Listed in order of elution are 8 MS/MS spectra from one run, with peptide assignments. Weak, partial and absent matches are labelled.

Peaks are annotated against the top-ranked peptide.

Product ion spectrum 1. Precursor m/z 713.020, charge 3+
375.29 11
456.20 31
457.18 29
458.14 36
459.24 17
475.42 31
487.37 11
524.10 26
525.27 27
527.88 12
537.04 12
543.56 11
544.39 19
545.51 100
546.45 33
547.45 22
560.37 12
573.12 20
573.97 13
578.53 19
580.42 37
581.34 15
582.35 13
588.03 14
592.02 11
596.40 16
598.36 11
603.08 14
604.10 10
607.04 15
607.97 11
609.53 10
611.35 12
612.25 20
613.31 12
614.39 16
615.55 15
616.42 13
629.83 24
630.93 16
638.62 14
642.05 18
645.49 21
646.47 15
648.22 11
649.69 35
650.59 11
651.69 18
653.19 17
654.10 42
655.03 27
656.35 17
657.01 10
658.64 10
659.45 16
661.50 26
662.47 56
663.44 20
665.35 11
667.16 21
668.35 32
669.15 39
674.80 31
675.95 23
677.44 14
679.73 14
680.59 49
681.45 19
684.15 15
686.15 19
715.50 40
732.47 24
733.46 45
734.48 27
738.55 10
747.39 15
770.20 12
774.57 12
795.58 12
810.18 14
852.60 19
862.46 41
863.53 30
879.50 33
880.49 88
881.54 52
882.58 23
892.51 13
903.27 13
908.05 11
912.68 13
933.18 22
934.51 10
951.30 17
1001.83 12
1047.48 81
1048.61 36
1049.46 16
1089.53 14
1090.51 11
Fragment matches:
662.47,y6
733.46,y7 +A
880.49,y8 +M(+15.99)
603.08,y11(2+) +NPL
638.62,y12(2+) +A
747.39,b6
862.46,b7 +D
1047.48,b9 +AN
738.55,b13(2+)
475.42,b9-98(2+)
580.42,b11-98(2+)
654.10,b12-98(2+)
680.59,prec-98(3+)
663.44,y6 13C
734.48,y7 13C
881.54,y8 13C
1048.61,b9 13C
Plausible peptides: {"VRVS(+79.97)PQDANPLM(+15.99)AN(+0.98)GTLTR": "85%"}
From protein: Catenin delta-1 (CTNND1, O60716) | Stretches of unproven order: V1-Q6, P10-L11, N14-R19

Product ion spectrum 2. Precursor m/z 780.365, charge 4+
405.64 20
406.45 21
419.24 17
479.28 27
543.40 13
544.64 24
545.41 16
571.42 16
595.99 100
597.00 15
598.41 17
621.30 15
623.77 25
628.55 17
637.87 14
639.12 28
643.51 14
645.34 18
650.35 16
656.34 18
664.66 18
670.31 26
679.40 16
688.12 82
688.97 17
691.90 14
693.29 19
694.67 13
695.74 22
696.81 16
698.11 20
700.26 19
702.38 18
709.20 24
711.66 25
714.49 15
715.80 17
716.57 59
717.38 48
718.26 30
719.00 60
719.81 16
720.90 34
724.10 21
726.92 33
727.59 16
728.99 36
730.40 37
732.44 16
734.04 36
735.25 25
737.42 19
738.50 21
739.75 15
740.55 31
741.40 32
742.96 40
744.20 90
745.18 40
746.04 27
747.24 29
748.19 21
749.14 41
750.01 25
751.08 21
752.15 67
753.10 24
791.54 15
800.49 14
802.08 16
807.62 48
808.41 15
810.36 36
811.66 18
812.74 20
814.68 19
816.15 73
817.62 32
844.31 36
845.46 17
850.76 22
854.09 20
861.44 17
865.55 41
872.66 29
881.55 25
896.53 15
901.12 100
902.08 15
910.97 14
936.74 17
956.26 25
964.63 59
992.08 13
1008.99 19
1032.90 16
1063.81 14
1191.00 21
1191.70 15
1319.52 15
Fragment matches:
656.34,y6
810.36,y8 +PG
881.55,y9 +A
595.99,y12(2+) +PPD
716.57,y14(2+) +LK
752.15,y15(2+) +A
816.15,y16(2+) +Q
872.66,y17(2+) +I
901.12,y18(2+) +G
936.74,y19(2+) +A
623.77,b10(2+)
744.20,b13(2+) +AGI
844.31,b15(2+) +QA
964.63,b17(2+) +LK
Plausible peptides: {"SAS(+79.97)PHRSAY(+79.97)EAGIQALKPPDAPGPDEAPK with an M+1 precursor": "50%", "SASPHRS(+79.97)AY(+79.97)EAGIQALKPPDAPGPDEAPK with an M+1 precursor": "25%", "SAS(+79.97)PHRS(+79.97)AYEAGIQALKPPDAPGPDEAPK with an M+1 precursor": "10%", "S(+79.97)ASPHRSAY(+79.97)EAGIQALKPPDAPGPDEAPK with an M+1 precursor": "5%"}
Positional isomers that this scan does not fully resolve.
From protein: Neurabin-2 (PPP1R9B, Q96SB3)

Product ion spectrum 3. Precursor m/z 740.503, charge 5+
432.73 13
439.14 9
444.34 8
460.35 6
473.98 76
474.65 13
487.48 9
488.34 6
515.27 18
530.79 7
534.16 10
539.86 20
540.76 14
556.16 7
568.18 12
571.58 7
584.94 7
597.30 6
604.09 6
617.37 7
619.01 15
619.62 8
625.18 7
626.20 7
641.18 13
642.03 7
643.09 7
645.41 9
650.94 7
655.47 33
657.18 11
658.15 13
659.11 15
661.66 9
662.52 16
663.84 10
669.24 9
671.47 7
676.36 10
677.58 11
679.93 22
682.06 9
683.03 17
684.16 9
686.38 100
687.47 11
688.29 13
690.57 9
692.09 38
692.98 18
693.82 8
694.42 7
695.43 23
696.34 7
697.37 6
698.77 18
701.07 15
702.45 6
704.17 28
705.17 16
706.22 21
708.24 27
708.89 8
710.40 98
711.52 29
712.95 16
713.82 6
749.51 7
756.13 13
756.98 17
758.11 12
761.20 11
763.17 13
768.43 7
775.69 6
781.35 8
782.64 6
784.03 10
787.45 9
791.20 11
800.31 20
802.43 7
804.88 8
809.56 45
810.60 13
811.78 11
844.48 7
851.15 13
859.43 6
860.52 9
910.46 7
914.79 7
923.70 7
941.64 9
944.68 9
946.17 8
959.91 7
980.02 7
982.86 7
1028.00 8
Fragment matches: none
Plausible peptides: no confident match

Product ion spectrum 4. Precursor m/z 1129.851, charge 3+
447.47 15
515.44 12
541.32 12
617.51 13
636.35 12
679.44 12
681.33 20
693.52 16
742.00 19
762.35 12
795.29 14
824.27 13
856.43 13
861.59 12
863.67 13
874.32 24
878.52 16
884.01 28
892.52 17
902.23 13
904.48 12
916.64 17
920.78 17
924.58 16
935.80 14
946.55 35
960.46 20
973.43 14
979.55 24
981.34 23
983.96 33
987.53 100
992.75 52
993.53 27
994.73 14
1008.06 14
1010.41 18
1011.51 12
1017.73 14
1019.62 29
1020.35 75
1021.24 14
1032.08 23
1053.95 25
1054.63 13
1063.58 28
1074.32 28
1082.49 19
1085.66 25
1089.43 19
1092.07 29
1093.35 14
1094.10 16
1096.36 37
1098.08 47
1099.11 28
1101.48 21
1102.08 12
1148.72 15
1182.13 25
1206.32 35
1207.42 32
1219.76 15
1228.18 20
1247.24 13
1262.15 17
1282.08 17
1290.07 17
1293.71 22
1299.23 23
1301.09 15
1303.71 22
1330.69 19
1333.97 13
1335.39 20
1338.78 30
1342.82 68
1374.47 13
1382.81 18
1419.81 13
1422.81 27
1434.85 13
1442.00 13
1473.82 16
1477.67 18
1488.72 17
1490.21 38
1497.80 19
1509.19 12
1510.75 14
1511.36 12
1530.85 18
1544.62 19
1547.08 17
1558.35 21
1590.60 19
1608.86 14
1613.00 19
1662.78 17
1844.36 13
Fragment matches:
1010.41,y8
1206.32,y10 +PV
1293.71,y11 +S
1477.67,y13 +PS
1590.60,y14 +L
1102.08,y19(2+)
1488.72,y27(2+)
992.75,y27(3+)
1547.08,b28(2+)
946.55,b17-18(2+)
1382.81,b13 or y25-18(2+)
1011.51,y8 13C
1207.42,y10 13C
Plausible peptides: {"T(+79.97)QTPPVSPAPQPTEERLPSSPVY(+79.97)EDAASFK with an M+1 precursor": "25%", "TQT(+79.97)PPVSPAPQPTEERLPSSPVY(+79.97)EDAASFK with an M+1 precursor": "20%", "T(+79.97)QTPPVSPAPQPTEERLPSSPVYEDAAS(+79.97)FK with an M+1 precursor": "15%", "TQTPPVS(+79.97)PAPQPTEERLPSSPVY(+79.97)EDAASFK with an M+1 precursor": "10%"}
Positional isomers that this scan does not fully resolve.

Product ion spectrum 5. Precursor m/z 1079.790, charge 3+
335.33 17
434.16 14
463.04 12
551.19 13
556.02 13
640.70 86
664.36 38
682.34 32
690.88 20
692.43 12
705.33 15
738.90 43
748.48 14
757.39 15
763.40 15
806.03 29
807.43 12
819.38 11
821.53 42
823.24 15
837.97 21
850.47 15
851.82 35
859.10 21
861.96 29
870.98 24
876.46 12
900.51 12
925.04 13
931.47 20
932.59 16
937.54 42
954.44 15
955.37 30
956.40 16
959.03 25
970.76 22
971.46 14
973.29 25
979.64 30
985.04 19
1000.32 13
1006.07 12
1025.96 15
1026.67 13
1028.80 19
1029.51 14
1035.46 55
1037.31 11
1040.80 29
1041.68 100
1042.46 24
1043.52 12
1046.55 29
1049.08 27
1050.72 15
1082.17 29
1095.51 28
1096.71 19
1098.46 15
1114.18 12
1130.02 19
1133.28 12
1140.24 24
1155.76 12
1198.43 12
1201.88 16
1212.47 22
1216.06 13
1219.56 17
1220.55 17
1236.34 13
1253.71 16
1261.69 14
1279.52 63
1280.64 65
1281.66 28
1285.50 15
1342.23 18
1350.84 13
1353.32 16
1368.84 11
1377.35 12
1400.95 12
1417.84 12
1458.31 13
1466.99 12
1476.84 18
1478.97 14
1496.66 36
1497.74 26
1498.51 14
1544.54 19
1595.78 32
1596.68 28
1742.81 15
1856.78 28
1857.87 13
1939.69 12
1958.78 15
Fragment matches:
434.16,y3 +QMR
664.36,y5 +ET
763.40,y6 +V
850.47,y7 +S
937.54,y8 +S
1095.51,y10 +GT
1279.52,y12 +PS
640.70,y12(2+)
690.88,y13(2+) +T
821.53,y15(2+) +FN
870.98,y16(2+) +V
1049.08,y18(2+) +LY(+79.97)
954.44,b9
1253.71,b12 +GEL
1496.66,b13 +Y(+79.97)
1595.78,b14 +V
1742.81,b15 +F
1856.78,b16 +N
979.64,b17(2+) +T
1261.69,y12-18
738.90,y14-18(2+)
823.24,b15-98(2+)
1353.32,b26-98(2+)
1096.71,y10 13C
1497.74,b13 13C
1596.68,b14 13C
1857.87,b16 13C
Plausible peptides: {"VS(+79.97)PSSTEADGELY(+79.97)VFNTPSGTSSVETQMR with an M+1 precursor": "60%", "VSPSS(+79.97)TEADGELY(+79.97)VFNTPSGTSSVETQMR with an M+1 precursor": "10%", "VSPS(+79.97)STEADGELY(+79.97)VFNTPSGTSSVETQMR with an M+1 precursor": "10%", "VSPSST(+79.97)EADGELY(+79.97)VFNTPSGTSSVETQMR with an M+1 precursor": "5%"}
Positional isomers that this scan does not fully resolve.
From protein: GRB2-associated-binding protein 1 (GAB1, Q13480)

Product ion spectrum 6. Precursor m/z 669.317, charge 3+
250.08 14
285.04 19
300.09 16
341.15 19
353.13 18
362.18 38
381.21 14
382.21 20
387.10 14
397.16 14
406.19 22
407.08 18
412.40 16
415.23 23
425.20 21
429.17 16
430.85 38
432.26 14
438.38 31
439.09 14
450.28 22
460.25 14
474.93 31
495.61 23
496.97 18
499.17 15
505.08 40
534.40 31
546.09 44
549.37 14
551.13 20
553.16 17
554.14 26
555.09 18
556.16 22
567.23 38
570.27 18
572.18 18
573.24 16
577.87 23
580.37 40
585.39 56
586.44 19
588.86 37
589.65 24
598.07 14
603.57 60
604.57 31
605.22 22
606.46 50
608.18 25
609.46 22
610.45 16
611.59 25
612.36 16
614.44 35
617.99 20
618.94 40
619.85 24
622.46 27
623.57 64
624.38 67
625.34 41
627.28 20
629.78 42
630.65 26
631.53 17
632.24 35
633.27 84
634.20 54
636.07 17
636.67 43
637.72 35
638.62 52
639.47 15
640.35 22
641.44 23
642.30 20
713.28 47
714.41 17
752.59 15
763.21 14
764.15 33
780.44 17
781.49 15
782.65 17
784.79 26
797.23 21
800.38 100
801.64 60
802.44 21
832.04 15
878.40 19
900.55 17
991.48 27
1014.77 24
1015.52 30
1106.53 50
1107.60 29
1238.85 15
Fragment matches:
381.21,y3 +SFK
438.38,y4 +G
585.39,y5 +F
713.28,y6 +Q
800.38,y7 +S
878.40,b8
991.48,b9 +I
1106.53,b10 +D
603.57,b11(2+) +V
780.44,b8-98
505.08,b10-98(2+)
598.07,b12-98(2+)
764.15,b15-98(2+)
636.67,prec-98(3+)
586.44,y5 13C
714.41,y6 13C
1107.60,b10 13C
Plausible peptides: {"LGDVS(+79.97)PTQIDVSQFGSFK with an M+1 precursor": "85%", "LGDVSPT(+79.97)QIDVSQFGSFK with an M+1 precursor": "5%"}
Positional isomers that this scan does not fully resolve.
From protein: Microtubule-associated protein 1B (MAP1B, P46821) | Stretches of unproven order: L1-Q8, S16-K18

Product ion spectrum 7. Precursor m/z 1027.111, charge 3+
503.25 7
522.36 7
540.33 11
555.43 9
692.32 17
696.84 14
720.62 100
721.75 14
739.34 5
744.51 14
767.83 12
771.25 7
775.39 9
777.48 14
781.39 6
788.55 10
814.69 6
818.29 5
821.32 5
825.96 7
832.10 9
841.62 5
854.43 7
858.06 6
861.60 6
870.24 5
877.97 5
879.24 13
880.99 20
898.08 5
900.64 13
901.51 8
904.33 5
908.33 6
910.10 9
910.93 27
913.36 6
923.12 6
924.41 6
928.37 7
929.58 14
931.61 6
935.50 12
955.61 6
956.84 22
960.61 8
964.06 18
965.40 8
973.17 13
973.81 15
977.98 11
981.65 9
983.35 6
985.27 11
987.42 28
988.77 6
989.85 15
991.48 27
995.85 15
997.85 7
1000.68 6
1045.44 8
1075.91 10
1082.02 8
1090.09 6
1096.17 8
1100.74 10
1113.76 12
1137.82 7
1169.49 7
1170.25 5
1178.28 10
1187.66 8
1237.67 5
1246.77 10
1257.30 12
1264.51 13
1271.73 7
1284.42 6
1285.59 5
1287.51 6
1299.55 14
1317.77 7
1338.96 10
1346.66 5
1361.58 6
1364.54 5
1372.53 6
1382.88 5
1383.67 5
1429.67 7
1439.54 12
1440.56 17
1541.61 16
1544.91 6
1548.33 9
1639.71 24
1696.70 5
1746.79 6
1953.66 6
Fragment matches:
900.64,y8
987.42,y9 +S
1100.74,y10 +L
1382.88,y13 +PGQ
692.32,y13(2+)
720.62,y14(2+) +G
841.62,y16(2+) +EI
955.61,y18(2+) +DL
854.43,b6
1169.49,b9 +SLD
1284.42,b10 +D
1639.71,b13 +LEI
1696.70,b14 +G
989.85,b17(2+) +PGQ
1090.09,b19(2+) +LS
1299.55,b11-98
1439.54,y14 or y25(2+)
901.51,y8 13C
Plausible peptides: {"ISENS(+79.97)Y(+79.97)SLDDLEIGPGQLSSSTFDSEK with an M+1 precursor": "25%", "IS(+79.97)ENSY(+79.97)SLDDLEIGPGQLSSSTFDSEK with an M+1 precursor": "25%", "ISENSY(+79.97)S(+79.97)LDDLEIGPGQLSSSTFDSEK with an M+1 precursor": "15%", "IS(+79.97)ENS(+79.97)YSLDDLEIGPGQLSSSTFDSEK with an M+1 precursor": "10%"}
Positional isomers that this scan does not fully resolve.

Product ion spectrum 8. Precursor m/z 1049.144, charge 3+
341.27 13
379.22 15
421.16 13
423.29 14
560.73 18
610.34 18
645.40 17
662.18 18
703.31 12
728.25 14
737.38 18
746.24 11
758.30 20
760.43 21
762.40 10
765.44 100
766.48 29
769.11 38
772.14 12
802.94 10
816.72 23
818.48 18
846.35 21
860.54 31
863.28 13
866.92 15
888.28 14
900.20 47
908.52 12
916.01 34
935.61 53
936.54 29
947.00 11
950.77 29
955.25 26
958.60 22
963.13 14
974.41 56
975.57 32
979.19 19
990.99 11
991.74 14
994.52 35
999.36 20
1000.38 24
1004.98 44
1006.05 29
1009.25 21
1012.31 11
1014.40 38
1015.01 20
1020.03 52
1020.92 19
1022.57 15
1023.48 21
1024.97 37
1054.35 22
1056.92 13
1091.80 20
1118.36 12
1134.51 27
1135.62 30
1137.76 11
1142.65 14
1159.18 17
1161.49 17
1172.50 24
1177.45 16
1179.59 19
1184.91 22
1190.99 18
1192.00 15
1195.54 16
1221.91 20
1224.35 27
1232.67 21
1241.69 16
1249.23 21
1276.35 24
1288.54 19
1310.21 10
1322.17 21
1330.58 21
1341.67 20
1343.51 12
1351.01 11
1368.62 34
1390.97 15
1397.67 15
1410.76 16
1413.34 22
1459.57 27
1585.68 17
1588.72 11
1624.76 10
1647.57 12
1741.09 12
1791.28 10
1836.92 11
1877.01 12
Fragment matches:
379.22,y3 +GFR
765.44,y7
935.61,y9 +GI
1022.57,y10 +S
1135.62,y11 +L
645.40,b6
760.43,b7 +D
1624.76,b15
1134.51,b22(2+)
1190.99,b23(2+) +I
860.54,y8-18
1459.57,b14-18 or y28(2+)
766.48,y7 13C
936.54,y9 13C
Plausible peptides: {"EVVTSEDGSDC[+58.0055]PEAM[+15.9949]DLGTLSGIGTLDGFR": "85%"}
From protein: Fibrinogen alpha chain (FGA, P02671)

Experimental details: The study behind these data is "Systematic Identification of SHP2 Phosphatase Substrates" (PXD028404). Source species: Homo sapiens. The protease used was trypsin. MS2 spectra: CID, acquired on LTQ Orbitrap Velos. Expect fragment mass errors of up to 0.5 m/z.